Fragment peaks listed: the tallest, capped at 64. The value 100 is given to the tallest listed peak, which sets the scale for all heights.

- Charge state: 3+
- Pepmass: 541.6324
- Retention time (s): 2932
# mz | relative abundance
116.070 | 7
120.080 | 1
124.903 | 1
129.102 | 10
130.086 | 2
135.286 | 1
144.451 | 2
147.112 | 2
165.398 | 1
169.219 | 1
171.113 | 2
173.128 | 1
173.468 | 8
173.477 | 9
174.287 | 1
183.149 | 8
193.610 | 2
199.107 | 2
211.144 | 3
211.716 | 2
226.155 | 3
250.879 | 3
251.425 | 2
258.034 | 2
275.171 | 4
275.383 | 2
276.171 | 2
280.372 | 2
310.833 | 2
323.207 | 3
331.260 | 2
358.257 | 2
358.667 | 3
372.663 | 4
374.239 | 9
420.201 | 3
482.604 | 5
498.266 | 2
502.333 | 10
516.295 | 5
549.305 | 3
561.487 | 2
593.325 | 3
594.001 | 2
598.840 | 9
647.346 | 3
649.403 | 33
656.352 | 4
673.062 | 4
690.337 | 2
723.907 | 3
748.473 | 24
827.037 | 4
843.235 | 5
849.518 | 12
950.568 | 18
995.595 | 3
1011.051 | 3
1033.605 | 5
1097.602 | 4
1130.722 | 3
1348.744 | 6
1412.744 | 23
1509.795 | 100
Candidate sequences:
- LPTDVM(ox)TTVFKVGAK - 99%
Monoisotopic mass: 1621.8749 Da | Precursor mass error: +0.3 ppm | Backbone bonds with an ion: 13 of 14 | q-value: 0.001 | Protein match: Leucyl-cystinyl aminopeptidase (LNPEP, Q9UIQ6) | Protein positions: 855-869 | Species: Homo sapiens | Measured neutral mass: 1621.875 Da
Fragment ions:
147.112  y1+
275.171  y3+
374.239  y4+
502.333  y5+
649.403  y6+
748.473  y7+
849.518  y8+
950.568  y9+
1097.602  y10+
549.305  y10++
598.840  y11++
656.352  y12++
1412.744  y13+
1509.795  y14+
211.144  b2+
129.102  y1-H2O+
130.086  y1-NH3+
1033.605  y10-CH4SO+
647.346  y12-H2O++
1348.744  y13-CH4SO+
183.149  a2+
171.113  int PT-CO
199.107  int PT
276.171  int FK
120.080  imm(F)

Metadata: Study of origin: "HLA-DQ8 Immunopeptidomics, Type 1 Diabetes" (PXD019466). Species sampled: Homo sapiens. Peptides presented by HLA-DQ8 were immunopurified from one EBV-transformed B lymphoblastoid cell line to identify linear, spliced and modified peptides. The design is a single sample split into HPLC fractions, with no comparison between conditions. Experimental condition: material: B lymphoblastoid cells (EBV-transformed), HLA-DQ8 immunopurified peptides; extract: anti-HLA-DQ immunoaffinity, acid elution. The peptides went into the measurement without being digested by a protease. MS used: Orbitrap Fusion.